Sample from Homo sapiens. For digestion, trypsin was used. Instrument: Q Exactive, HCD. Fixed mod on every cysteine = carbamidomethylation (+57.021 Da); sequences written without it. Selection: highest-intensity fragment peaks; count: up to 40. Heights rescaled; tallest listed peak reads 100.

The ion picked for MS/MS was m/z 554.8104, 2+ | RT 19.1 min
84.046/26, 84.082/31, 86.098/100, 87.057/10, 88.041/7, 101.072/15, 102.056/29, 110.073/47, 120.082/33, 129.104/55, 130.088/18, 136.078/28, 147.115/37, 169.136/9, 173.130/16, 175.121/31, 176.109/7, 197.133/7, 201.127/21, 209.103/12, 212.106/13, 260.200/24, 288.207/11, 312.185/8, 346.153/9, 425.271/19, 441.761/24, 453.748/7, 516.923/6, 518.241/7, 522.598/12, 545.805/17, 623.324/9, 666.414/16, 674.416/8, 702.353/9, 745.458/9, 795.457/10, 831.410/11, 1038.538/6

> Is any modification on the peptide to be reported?
Modifications to report: none.

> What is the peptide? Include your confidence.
{"EPHATIAEIK": "confident, 99%"}

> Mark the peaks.
imm(E-H2O) (84.046) | imm(K-NH3) (84.082) | imm(L/I) (86.098) | a1 (102.056) | imm(H) (110.073) | y1-H2O (129.104) | y1-NH3 (130.088) | y1 (147.115) | y2 (260.200) | b3-H2O (346.153) | y8^2+ (441.761) | b5-H2O (518.241) | p-H2O^2+ (545.805) | y6 (674.416) | y7 (745.458) | b8-H2O (831.410)

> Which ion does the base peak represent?
mz=86.098; ion=imm(L/I); description=the immonium ion of leucine or isoleucine

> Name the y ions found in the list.
y1, y2, y6, y7 and y8.